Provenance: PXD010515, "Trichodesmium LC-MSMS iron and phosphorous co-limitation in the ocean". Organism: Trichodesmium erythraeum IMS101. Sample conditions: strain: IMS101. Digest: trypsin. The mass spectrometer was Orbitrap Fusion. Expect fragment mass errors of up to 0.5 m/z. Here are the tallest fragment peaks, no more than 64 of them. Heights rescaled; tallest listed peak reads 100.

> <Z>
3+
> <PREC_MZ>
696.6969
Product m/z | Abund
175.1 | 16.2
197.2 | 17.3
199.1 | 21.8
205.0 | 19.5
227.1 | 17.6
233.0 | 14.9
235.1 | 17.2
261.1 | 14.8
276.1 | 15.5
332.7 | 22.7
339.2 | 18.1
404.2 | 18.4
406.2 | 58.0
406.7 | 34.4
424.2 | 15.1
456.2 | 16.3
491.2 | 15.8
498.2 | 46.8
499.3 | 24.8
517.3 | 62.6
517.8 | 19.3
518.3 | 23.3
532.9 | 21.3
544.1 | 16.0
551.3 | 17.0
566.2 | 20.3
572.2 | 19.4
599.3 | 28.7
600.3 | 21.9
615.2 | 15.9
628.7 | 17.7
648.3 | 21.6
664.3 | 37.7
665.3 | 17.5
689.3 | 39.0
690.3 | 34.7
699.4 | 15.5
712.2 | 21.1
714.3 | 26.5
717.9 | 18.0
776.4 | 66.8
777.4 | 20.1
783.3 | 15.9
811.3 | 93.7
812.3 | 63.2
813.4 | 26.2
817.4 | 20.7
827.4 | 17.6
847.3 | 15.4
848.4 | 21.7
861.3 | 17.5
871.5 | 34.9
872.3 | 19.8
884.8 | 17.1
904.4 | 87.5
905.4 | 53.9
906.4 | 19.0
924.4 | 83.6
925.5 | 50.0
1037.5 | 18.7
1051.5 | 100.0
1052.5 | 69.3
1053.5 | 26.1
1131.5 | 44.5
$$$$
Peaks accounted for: {"175.1": "y1", "197.2": "b2", "404.2": "y3", "424.2": "y8++", "517.3": "y4", "551.3": "b5", "615.2": "y5-NH3", "664.3": "b6", "665.3": "b6 M+1", "689.3": "y6", "776.4": "y7", "777.4": "y7 M+1", "783.3": "a7", "811.3": "b7", "812.3": "b7 M+1", "847.3": "y8", "904.4": "y9", "905.4": "y9 M+1", "924.4": "b8", "925.5": "b8 M+1", "1037.5": "b9", "1051.5": "y10", "1052.5": "y10 M+1"}
Possible peptides:
* VPEPQIM(+15.99)IIFGASGDLTQR	0.99
Chemical formula: C92H150N24O29S | Mass error: -1.6 ppm | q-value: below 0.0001 | Protein's organism: Trichodesmium erythraeum | Order not fixed by the main ion series: V1-P2, E3-Q5, G14-D15, T17-Q18